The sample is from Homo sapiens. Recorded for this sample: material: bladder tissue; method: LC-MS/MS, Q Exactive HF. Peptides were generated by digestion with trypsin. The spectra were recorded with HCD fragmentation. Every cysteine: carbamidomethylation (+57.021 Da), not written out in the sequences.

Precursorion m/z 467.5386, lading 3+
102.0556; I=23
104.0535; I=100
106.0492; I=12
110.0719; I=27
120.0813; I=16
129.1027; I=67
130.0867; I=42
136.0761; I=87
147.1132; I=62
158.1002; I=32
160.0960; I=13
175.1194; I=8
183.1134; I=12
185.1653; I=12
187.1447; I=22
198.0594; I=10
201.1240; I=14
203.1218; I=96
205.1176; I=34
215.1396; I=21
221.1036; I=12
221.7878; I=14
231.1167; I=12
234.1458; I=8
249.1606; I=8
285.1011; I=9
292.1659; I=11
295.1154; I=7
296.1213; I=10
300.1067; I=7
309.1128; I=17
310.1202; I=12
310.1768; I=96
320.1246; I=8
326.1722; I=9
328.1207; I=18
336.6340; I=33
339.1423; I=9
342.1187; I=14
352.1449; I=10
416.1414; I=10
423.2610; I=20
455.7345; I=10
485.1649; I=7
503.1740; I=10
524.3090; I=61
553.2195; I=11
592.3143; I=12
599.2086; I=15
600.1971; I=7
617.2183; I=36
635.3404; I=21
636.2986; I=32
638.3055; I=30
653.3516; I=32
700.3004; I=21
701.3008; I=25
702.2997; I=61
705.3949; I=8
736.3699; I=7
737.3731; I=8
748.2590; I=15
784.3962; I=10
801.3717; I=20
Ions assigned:
147.1132  y1 +K
310.1768  y2 +Y
423.2610  y3 +L
524.3090  y4 +T
653.3516  y5 +E
784.3962  y6 +M
416.1414  b3 +M(ox)MH
503.1740  b4 +S
617.2183  b5 +N
309.1128  b5^2
748.2590  b6 +M
129.1027  y1-H2O
130.0867  y1-NH3
292.1659  y2-H2O
635.3404  y5-H2O
352.1449  b3-CH4SO
485.1649  b4-H2O
553.2195  b5-CH4SO
599.2086  b5-H2O
600.1971  b5-NH3
300.1067  b5-H2O^2
187.1447  int(TL-CO)
215.1396  int(TL)
339.1423  int(HSN)
102.0556  imm. E
104.0535  imm. M
110.0719  imm. H
136.0761  imm. Y
Top candidate: M(ox)MHSNMETLYK (confidence 0.75); alternatively MM(ox)HSNMETLYK (confidence 0.20)
Positional isomers that this scan does not fully resolve.
From protein: Protein diaphanous homolog 1 (DIAPH1, O60610); Protein positions: 1106-1116; Protein's organism: Homo sapiens